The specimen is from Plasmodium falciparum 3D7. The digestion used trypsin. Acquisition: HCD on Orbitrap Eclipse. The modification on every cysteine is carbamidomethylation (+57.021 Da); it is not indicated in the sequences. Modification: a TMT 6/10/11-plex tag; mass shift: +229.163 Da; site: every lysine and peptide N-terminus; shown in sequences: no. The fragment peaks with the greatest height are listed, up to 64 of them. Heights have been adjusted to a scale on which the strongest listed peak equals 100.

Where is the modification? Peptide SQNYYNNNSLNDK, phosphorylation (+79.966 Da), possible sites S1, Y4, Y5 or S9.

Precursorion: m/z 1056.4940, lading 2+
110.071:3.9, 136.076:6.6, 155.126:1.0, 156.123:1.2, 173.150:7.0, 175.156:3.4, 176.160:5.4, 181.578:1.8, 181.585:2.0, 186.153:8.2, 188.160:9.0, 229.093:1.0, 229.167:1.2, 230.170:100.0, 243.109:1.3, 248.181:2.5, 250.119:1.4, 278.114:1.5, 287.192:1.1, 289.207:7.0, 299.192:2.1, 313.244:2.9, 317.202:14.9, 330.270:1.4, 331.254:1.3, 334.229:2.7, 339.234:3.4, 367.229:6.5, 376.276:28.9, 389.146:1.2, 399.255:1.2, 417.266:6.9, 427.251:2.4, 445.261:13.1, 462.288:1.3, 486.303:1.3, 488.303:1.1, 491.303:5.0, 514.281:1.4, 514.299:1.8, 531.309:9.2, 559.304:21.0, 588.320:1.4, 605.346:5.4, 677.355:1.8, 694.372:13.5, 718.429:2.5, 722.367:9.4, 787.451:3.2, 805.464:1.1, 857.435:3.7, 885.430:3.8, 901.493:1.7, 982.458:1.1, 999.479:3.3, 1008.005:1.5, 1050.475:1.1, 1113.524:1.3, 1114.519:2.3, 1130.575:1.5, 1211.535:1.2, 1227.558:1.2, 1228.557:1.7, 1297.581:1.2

Fits S9, not Y5: b5 at 885.430, b6 at 999.479 and b7 at 1113.524. b4 at 722.367, b5 at 885.430 and b6 at 999.479 will fit S9 but will not fit Y4. The ions b1 at 317.202, b2 at 445.261 and b3 at 559.304 fit S9 and not S1. The site is S9, that is, SQNYYNNNS[Phospho]LNDK.

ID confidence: 99%
Peak identities: 376.276 (y1), 491.303 (y2), 605.346 (y3), 718.429 (y4), 317.202 (b1), 445.261 (b2), 559.304 (b3), 722.367 (b4), 885.430 (b5), 999.479 (b6), 1113.524 (b7), 1227.558 (b8), 588.320 (y3-NH3), 787.451 (y5-H3PO4), 901.493 (y6-H3PO4), 427.251 (b2-H2O), 289.207 (a1), 417.266 (a2), 531.309 (a3), 694.372 (a4), 857.435 (a5), 229.093 (internal-NN), 243.109 (internal-QN), 250.119 (internal-NY-CO), 278.114 (internal-NY), 136.076 (immonium Y), 230.170 (tag ion), 1228.557 (b8+i)